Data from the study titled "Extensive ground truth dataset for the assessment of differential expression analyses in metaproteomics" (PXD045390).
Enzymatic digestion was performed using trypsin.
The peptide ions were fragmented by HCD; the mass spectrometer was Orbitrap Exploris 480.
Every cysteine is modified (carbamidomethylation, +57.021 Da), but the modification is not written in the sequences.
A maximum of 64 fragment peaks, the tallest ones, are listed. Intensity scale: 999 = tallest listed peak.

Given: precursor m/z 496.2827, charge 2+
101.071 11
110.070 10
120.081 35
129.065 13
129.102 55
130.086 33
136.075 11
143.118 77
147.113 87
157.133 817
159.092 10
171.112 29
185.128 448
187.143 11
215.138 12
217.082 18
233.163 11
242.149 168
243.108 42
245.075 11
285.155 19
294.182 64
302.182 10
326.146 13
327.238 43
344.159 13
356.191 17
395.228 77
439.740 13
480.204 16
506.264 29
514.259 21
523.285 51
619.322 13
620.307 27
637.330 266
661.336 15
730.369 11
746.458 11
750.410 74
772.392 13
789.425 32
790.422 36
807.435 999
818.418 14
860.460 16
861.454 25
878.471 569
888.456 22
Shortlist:
1. LAGLNQTFK: high
PTMs: none | Formula: C45H74N12O13 | Precursor mass error: +1.0 ppm | Share of listed intensity explained: 93% | Bond coverage: 8 of 8 | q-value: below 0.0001 | Precursor neutral mass: 990.551 Da | Residues whose order the peaks leave open: none
Assignments: [(147.113, "y1"), (294.182, "y2"), (395.228, "y3"), (523.285, "y4"), (637.330, "y5"), (750.410, "y6"), (807.435, "y7"), (878.471, "y8"), (439.740, "y8(2+)"), (185.128, "b2"), (242.149, "b3"), (129.102, "y1-H2O"), (130.086, "y1-NH3"), (506.264, "y4-NH3"), (619.322, "y5-H2O"), (620.307, "y5-NH3"), (789.425, "y7-H2O"), (860.460, "y8-H2O"), (157.133, "a2"), (129.065, "internal AG"), (143.118, "internal GL-CO"), (171.112, "internal GL"), (243.108, "internal NQ"), (285.155, "internal GLN"), (326.146, "internal NQT-H2O"), (344.159, "internal NQT"), (356.191, "internal LNQ"), (101.071, "imm. Q"), (120.081, "imm. F")]